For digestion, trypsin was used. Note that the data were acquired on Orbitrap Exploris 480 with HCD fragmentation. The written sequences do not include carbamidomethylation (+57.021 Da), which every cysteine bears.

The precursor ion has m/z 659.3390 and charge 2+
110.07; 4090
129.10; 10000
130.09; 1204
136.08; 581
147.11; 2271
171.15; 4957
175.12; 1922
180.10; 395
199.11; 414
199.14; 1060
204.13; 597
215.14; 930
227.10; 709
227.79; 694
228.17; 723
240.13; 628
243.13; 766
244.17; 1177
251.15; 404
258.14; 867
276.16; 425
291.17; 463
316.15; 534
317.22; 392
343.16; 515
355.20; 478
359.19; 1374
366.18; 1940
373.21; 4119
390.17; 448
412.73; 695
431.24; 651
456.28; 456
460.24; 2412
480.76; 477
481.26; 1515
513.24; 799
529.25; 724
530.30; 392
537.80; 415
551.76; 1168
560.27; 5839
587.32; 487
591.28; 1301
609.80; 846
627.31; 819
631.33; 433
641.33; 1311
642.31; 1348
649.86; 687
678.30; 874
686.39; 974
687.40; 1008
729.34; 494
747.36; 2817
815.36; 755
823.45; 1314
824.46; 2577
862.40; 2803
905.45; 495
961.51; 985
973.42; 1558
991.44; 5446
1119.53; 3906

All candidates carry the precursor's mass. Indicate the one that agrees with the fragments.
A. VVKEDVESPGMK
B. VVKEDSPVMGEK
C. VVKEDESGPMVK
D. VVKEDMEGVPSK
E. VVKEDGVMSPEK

Option E.

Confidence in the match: near certain, 99%
Labelled peaks:
129.10  y1-H2O
560.27  y10++
991.44  y9
171.15  a2
373.21  y3
1119.53  y10
862.40  y8
460.24  y4
147.11  y1
973.42  y9-H2O
591.28  y5
130.09  y1-NH3
551.76  y10-NH3++
199.14  b2
258.14  y2-H2O
609.80  y11++
228.17  int(VK)
227.10  int(PE)
355.20  y3-H2O
456.28  b4
276.16  y2
199.11  int(PE-CO)